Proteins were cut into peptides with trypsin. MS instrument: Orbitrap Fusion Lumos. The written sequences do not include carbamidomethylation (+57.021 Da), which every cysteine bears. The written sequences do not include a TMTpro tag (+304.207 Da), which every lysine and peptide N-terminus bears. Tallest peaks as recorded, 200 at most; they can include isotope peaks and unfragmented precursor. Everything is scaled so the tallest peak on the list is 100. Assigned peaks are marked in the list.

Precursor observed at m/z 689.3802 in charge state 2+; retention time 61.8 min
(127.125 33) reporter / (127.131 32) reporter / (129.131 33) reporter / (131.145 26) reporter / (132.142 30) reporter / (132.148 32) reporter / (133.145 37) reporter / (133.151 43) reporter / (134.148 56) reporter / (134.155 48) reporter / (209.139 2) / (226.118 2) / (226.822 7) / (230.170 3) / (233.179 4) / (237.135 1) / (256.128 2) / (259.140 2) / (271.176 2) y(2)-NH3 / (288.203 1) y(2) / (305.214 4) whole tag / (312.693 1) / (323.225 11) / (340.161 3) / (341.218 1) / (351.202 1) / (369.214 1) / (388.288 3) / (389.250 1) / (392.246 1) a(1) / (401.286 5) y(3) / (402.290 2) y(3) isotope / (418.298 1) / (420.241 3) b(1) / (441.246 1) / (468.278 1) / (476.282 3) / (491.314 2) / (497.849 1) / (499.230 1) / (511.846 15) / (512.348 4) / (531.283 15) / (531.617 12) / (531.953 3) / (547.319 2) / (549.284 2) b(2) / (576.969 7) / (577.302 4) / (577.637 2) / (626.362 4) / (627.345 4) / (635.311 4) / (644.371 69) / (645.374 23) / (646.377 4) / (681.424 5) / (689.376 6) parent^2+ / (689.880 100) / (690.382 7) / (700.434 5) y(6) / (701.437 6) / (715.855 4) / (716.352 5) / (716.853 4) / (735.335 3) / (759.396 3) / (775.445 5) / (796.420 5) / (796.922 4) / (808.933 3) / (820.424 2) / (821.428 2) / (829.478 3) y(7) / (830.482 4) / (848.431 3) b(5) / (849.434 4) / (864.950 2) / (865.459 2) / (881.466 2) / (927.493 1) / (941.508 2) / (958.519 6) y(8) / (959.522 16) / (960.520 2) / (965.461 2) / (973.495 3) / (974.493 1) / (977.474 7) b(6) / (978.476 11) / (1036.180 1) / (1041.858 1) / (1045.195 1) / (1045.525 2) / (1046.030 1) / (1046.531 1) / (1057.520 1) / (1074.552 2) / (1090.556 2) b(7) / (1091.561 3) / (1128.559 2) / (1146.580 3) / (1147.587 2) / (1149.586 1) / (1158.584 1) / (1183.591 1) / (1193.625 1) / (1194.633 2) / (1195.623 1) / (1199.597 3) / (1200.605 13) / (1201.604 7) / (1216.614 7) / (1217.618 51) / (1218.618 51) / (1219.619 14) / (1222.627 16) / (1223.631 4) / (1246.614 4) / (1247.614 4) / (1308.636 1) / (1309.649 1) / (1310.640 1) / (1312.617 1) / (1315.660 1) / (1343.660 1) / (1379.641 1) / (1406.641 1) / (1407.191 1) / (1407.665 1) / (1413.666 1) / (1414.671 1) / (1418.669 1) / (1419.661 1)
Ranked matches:
1) DEEGLEIIR | 90%
Mods: only the fixed ones
Chemical formula: C53[13C]7H101N13[15N]2O21
Precursor error: -1.0 ppm
Bond coverage: 6 of 8
Residues the ladder does not order: G4-L5, I8-R9